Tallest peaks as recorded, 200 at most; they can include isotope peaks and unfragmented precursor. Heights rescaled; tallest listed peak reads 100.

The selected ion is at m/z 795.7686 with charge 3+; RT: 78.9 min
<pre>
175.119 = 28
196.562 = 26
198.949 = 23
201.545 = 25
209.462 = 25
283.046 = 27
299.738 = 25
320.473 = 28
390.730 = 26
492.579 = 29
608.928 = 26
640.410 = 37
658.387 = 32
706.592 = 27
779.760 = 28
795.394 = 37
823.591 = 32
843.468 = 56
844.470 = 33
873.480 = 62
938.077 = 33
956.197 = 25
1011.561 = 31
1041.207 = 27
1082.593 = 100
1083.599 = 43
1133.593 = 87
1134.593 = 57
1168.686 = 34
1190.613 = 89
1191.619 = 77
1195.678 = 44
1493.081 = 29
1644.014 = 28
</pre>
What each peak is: 175.119: y1 +R, 658.387: y6, 873.480: y8 +SQ, 1133.593: y10 +PY, 1190.613: y11 +G, 843.468: b8, 1011.561: b10 +PA, 1082.593: b11 +A, 1195.678: b12 +I, 844.470: b8 M+1, 1083.599: b11 M+1, 1134.593: y10 M+1, 1191.619: y11 M+1
Top hit: RIVNTTSAPAAIGPYSQAVVVDR (prob. 0.90)
PTMs: none
Calculated mass: 2384.2812 Da
Error: +1.2 ppm
Explained intensity: 55%
Cleavages seen: 8 of 22
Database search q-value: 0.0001
Source protein: 2-iminobutanoate/2-iminopropanoate deaminase (RIDA, A0A671TWX8)
Residues: 7-29
Order taken from the database: R1-A8, P9-A10, P14-Y15, S16-Q17, A18-D22

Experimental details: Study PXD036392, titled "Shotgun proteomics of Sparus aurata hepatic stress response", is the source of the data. The sample originates from Sparus aurata. The digestion used trypsin. Mass spectrometer used: Q Exactive.